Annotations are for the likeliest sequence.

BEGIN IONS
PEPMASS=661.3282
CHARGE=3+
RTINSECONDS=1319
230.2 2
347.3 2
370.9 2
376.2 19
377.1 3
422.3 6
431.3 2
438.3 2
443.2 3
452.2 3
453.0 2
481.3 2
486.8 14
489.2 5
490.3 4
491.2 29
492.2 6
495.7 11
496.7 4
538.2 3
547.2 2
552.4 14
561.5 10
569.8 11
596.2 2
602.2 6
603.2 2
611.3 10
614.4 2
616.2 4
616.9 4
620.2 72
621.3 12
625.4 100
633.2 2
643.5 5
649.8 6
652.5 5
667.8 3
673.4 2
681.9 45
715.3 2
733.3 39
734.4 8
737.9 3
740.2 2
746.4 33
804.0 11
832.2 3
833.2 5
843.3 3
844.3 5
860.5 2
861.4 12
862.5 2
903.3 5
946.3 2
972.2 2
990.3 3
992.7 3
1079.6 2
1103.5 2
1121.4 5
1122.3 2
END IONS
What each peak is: 376.2 -> y1, 491.2 -> y2, 620.2 -> y3, 733.3 -> y4, 861.4 -> y5, 481.3 -> b2, 596.2 -> b3, 740.2 -> b5, 903.3 -> b6, 452.2 -> b6++, 990.3 -> b7, 495.7 -> b7++, 1121.4 -> b8, 561.5 -> b8++, 625.4 -> b9++, 681.9 -> b10++, 746.4 -> b11++, 804.0 -> b12++, 602.2 -> y3-H2O, 843.3 -> y5-H2O, 486.8 -> b7-H2O++, 552.4 -> b8-H2O++, 616.2 -> b9-H2O++, 377.1 -> y1 iso1, 492.2 -> y2 iso1, 603.2 -> y3-H2O iso1, 621.3 -> y3 iso1, 734.4 -> y4 iso1, 862.5 -> y5 iso1, 1122.3 -> b8 iso1
Leading candidate: [TMT6plex]-NHDGSYSMQIEDK[TMT6plex]
How sure: 99%
Modifications: a TMT 6/10/11-plex tag on the N-terminus and a TMT 6/10/11-plex tag on K13
Calculated monoisotopic mass: 1980.9617 Da
Precursor error: +0.5 ppm
Cleavages seen: 10 of 12
From protein: Methylcrotonoyl-CoA carboxylase subunit alpha, mitochondrial (MCCC1, Q96RQ3)
Organism: Homo sapiens
Residues the ladder does not order: N1-H2, G4-S5

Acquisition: Biological source: Homo sapiens. Conditions of this sample: material: cells (streptavidin-enriched proximity-labeled proteins); genotype: doxycycline-inducible AT1R-APEX overexpression; extract: biotin-streptavidin enrichment; method: TMT multiplexed labeling, Orbitrap. The sample was digested using trypsin. MS2 fragmentation method: CID. The fragment scans are low resolution (about ±0.5 m/z).